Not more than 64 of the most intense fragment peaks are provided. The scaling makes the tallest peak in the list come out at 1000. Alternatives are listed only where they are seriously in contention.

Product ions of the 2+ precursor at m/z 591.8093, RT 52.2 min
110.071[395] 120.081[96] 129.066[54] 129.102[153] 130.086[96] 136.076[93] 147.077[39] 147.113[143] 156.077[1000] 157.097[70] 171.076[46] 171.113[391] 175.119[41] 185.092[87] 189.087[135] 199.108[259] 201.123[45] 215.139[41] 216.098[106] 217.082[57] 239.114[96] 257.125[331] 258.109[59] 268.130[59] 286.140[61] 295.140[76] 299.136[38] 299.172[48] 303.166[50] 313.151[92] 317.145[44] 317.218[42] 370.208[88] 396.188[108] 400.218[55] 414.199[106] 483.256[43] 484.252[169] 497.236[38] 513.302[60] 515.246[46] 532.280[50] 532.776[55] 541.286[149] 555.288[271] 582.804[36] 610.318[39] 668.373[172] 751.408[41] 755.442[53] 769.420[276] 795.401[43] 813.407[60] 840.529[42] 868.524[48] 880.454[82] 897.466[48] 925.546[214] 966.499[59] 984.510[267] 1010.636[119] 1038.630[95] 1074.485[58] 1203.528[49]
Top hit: TPSQTLANLTH, secure
Modifications: none | Molecular formula: C50H83N15O18 | Calculated monoisotopic mass: 1181.6041 Da | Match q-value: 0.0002 | Specificity: one end was not made by the enzyme
Assignments: y1 at 156.077 | y2 at 257.125 | y3 at 370.208 | y4 at 484.252 | y5 at 555.288 | y6 at 668.373 | y7 at 769.420 | y9 at 984.510 | y10++ at 541.286 | b2 at 199.108 | b3 at 286.140 | b4 at 414.199 | b5 at 515.246 | b8 at 813.407 | y2-H2O at 239.114 | y7-H2O at 751.408 | y8-NH3 at 880.454 | y9-H2O at 966.499 | y10-H2O++ at 532.280 | y10-NH3++ at 532.776 | b3-H2O at 268.130 | b4-H2O at 396.188 | b5-H2O at 497.236 | b6-H2O at 610.318 | b8-H2O at 795.401 | a2 at 171.113 | prec-H2O++ at 582.804 | int PS-CO at 157.097 | int PS at 185.092 | int TL at 215.139 | int SQ at 216.098 | int PSQ-H2O at 295.140 | int SQT-H2O at 299.136 | int LAN at 299.172 | int PSQ at 313.151 | int SQT at 317.145 | int TLAN at 400.218 | imm. H at 110.071

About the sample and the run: Digestion was done with trypsin. The instrument in this experiment was Orbitrap Exploris 480; ions were fragmented by HCD.